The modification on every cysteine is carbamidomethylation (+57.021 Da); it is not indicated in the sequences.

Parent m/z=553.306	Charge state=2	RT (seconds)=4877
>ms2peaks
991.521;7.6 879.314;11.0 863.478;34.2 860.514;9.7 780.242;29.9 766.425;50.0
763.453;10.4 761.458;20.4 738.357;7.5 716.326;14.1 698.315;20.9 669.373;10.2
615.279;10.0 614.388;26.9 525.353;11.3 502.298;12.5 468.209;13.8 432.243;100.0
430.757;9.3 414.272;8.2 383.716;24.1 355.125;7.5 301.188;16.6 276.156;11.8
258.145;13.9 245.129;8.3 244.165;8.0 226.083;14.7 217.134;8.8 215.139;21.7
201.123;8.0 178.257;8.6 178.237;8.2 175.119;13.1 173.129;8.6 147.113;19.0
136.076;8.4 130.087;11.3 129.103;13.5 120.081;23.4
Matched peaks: 175.119: y1; 669.373: y5; 766.425: y6; 383.716: y6++; 863.478: y7; 432.243: y7++; 215.139: a2; 120.081: imm F; 136.076: imm Y
Peptide call: ELPPYLFAR (confidence 0.99)
Modified residues: none
Share of listed intensity explained: 42%
Bond coverage: 4 of 8
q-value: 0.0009
Likely interfering peptide: EDGHEDDVFSLIGPK (3+, m/z 553.26): 147.113: y1; 244.165: y2; 301.188: y3; 414.272: y4; 614.388: y6; 761.458: y7

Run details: Organism of origin: Moorella thermoacetica ATCC 39073. Proteomics of the Moorella thermoacetica-CdS photosynthetic biohybrid system, aiming to clarify electron transport, CO2 fixation and energy production. Experimental condition: strain: ATCC 39073. Protease used: trypsin. Run on Orbitrap Fusion Lumos, fragmented with HCD.